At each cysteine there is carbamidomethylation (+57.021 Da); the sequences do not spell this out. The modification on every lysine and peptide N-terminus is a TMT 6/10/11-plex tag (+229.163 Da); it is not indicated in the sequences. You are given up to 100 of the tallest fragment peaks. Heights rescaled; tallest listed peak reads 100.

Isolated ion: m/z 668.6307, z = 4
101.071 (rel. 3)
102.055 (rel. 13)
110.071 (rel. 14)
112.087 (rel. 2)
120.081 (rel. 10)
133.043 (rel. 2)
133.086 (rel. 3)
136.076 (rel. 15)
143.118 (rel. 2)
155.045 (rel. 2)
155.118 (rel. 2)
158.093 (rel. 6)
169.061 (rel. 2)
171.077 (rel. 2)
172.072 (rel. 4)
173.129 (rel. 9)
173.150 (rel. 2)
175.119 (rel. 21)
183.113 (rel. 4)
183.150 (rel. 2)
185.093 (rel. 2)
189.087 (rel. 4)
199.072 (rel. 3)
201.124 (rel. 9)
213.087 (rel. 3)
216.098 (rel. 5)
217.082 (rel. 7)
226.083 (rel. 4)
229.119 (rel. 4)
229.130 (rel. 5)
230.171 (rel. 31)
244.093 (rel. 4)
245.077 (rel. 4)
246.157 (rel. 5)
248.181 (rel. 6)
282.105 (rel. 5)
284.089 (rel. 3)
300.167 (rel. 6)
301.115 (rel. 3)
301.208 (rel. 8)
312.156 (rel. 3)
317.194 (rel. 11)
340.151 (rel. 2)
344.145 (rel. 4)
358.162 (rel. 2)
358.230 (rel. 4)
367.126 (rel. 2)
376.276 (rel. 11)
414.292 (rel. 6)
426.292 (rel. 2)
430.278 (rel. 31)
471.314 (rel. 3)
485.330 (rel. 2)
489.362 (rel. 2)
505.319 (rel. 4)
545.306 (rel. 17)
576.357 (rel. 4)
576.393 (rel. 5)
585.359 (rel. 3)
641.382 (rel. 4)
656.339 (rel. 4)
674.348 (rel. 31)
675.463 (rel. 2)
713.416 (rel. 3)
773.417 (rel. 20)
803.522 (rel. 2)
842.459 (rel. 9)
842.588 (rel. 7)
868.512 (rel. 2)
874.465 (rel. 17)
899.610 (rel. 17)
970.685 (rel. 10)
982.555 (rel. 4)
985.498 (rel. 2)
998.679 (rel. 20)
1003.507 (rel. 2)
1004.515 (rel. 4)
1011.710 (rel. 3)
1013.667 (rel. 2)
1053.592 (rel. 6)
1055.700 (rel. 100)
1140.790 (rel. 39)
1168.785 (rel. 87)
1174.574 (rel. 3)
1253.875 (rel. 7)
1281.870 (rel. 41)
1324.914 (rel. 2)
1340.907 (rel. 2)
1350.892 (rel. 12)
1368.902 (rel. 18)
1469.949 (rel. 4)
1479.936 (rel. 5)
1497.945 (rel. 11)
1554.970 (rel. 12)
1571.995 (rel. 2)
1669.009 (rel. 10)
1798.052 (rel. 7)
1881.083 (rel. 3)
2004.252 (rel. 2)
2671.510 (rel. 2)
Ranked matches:
1. AIAKGVGIISEGNETVEDIAAR (confidence 0.99)
PTMs: only the fixed ones
Precursor mass error: -0.8 ppm
Share of listed intensity explained: 81%
Neutral mass: 2670.494 Da
Residues the ladder does not order: none
Identified fragments: {"175.119": "y1", "246.157": "y2", "317.194": "y3", "430.278": "y4", "545.306": "y5", "674.348": "y6", "773.417": "y7", "874.465": "y8", "1003.507": "y9", "1174.574": "y11", "301.208": "b1", "414.292": "b2", "485.330": "b3", "842.588": "b4", "899.610": "b5", "998.679": "b6", "1055.700": "b7", "1168.785": "b8", "1281.870": "b9", "1368.902": "b10", "1497.945": "b11", "1554.970": "b12", "1669.009": "b13", "1798.052": "b14", "158.093": "y1-NH3", "229.130": "y2-NH3", "300.167": "y3-NH3", "656.339": "y6-H2O", "985.498": "y9-H2O", "1350.892": "b10-H2O", "1479.936": "b11-H2O", "1881.083": "b15-H2O", "970.685": "a6", "1140.790": "a8", "1253.875": "a9", "1340.907": "a10", "1469.949": "a11", "2671.510": "prec", "172.072": "internal GN", "173.129": "internal IS-CO", "183.113": "internal IS-H2O", "189.087": "internal SE-CO", "199.072": "internal SE-H2O", "201.124": "internal IS", "216.098": "internal NE-CO", "217.082": "internal SE", "226.083": "internal NE-H2O", "229.119": "internal VE", "244.093": "internal NE", "245.077": "internal ED", "301.115": "internal EGN", "340.151": "internal EDI-H2O", "344.145": "internal VED", "358.162": "internal EDI", "102.055": "immonium E", "112.087": "immonium R-NH3", "230.171": "intact tag"}

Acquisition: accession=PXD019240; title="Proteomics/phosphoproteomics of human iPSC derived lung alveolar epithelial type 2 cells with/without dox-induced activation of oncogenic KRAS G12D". The material is from Homo sapiens. Conditions of this sample: strain: iPSC line with NKX2-1 GFP and SFTPC tdTomato reporters; material: iPSC-derived alveolar epithelial type 2 cells; genotype: doxycycline-inducible KRAS G12D in AAVS1; extract: whole proteome; tmt mix: doxycycline vs vehicle. Protease for the digest: trypsin. Which instrument? Q Exactive HF-X. Fragments with a clear isotope pattern were recalculated as singly charged ions.